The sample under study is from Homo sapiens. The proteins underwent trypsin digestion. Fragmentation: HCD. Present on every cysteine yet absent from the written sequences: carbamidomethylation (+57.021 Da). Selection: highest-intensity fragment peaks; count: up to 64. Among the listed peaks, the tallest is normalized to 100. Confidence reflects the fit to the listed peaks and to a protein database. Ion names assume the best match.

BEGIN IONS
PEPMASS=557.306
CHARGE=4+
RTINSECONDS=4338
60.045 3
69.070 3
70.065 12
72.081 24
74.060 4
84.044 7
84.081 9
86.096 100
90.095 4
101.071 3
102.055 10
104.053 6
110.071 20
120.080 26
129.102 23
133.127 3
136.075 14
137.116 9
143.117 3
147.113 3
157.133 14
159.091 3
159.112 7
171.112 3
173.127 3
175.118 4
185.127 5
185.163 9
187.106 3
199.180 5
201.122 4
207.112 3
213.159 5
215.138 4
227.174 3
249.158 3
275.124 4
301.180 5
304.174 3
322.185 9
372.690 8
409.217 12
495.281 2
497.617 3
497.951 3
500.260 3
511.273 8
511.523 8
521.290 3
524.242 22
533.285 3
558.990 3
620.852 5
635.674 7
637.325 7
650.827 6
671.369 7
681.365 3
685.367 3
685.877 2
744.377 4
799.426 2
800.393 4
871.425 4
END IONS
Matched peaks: y1 +R at 175.118; y3 +SF at 409.217; y4 +D at 524.242; y5 +I at 637.325; y6 +Y at 800.393; y7 +A at 871.425; y8(2+) +K at 500.260; y10(2+) +KI at 620.852; y11(2+) +E at 685.367; y13(2+) +DL at 799.426; y13(3+) at 533.285; y17(3+) at 681.365; y17(4+) at 511.273; b2 +AL at 185.127; b3 +H at 322.185; b7 at 744.377; b7(2+) at 372.690; b17(3+) at 635.674; b3-H2O at 304.174; a2 at 157.133; int GI-CO at 143.117; int GI at 171.112; int HH at 275.124; S immonium at 60.045; E-H2O immonium at 84.044; K-NH3 immonium at 84.081; L/I immonium at 86.096; E immonium at 102.055; H immonium at 110.071; F immonium at 120.080; Y immonium at 136.075; y17(4+) 13C at 511.523
Proposed sequence: ALHHGIDLEKIKAYIDSFR, high
Formula: C102H160N28O28 | Bond coverage: 14 of 18 | Observed mass: 2225.195 Da | Stretches of unproven order: A1-L2, H4-I6, K10-I11